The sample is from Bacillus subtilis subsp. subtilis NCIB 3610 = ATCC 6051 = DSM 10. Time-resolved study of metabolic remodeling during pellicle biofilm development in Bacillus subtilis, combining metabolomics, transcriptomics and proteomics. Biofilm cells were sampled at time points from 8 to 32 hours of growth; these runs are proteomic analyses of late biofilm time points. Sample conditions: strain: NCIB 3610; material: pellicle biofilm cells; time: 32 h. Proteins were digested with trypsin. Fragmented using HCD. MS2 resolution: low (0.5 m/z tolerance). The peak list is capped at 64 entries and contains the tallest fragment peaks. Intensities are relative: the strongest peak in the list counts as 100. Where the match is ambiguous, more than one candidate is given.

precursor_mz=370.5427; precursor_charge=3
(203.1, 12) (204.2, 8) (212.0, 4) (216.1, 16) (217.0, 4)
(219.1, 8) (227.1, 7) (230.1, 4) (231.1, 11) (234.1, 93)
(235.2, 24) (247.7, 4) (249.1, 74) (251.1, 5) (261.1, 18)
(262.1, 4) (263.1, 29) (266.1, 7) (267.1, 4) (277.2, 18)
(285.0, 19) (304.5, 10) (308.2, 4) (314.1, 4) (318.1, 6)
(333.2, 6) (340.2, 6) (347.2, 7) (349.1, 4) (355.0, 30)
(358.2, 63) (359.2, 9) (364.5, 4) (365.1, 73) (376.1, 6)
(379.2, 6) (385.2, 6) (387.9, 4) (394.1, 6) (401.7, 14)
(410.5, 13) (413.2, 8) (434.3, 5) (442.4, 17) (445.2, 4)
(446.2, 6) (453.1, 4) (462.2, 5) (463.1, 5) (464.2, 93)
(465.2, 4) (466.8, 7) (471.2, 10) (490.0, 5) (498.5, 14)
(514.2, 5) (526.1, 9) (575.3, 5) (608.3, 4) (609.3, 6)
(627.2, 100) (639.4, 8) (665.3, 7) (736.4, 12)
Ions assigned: 261.1 [y3 +GGK], 358.2 [y4 +P], 471.2 [y5 +L], 608.3 [y6 +H], 304.5 [y6^2+], 665.3 [y7 +G], 736.4 [y8 +A], 442.4 [y9^2+ +M[+15.9949]], 227.1 [b2 +LL], 445.2 [b4 +M[+15.9949]A], 639.4 [b6 +GH], 359.2 [y4 isotope]
Match: LLM[+15.9949]AGHLPGGK, 0.99
Formula: C49H84N14O13S
Precursor error: -0.0 ppm
Matched intensity: 17%
Bonds covered: 7 of 10
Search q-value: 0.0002
Protein: Uncharacterized protein YojF (yojF, O31858)
Protein positions: 92-102
Organism: Bacillus subtilis
Observed mass: 1108.606 Da
Residues the ladder does not order: G9-K11